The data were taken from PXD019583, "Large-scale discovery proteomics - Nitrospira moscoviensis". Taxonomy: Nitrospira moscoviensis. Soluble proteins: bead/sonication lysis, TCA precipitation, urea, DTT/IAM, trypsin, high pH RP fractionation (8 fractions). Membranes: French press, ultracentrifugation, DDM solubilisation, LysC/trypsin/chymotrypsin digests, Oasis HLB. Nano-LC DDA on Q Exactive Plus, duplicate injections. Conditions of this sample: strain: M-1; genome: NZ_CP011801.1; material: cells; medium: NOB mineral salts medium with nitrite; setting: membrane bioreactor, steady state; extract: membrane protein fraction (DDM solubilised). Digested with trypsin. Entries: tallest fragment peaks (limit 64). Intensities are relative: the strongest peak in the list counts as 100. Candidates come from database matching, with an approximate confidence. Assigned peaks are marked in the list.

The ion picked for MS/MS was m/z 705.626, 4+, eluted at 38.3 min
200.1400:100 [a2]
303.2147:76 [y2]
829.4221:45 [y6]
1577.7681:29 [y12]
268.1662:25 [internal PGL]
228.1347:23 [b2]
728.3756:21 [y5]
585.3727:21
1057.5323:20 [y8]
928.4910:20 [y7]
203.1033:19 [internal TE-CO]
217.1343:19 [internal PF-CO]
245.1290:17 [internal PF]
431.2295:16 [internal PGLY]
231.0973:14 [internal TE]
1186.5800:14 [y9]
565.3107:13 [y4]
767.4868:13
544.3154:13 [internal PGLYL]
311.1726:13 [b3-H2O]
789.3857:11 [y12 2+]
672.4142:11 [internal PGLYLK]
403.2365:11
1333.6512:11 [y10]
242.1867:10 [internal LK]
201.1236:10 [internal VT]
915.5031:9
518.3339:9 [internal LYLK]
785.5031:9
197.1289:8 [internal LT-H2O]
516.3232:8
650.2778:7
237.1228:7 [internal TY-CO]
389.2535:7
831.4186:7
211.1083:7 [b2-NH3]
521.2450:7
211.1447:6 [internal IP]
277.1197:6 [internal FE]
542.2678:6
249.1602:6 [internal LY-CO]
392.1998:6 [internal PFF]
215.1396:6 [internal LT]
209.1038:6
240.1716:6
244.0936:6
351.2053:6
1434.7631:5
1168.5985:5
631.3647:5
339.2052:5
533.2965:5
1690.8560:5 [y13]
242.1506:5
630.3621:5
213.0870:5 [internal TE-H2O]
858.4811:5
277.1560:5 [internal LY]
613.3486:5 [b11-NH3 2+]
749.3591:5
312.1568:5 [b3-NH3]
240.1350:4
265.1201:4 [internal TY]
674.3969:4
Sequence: NLTEPGLYLKIPFFEEVTYFDKR
Assignment confidence: high, 99%
Other possibilities: n/a
Modifications: none
Calculated monoisotopic mass: 2818.4582 Da
Explained intensity: 78%
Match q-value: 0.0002
From protein: Protein HflC (hflC, A0A0K2GHW4)
Protein positions: 45-67
Residues whose order the peaks leave open: N1-L2, T3-K10, P12-F13, F20-D21, K22-R23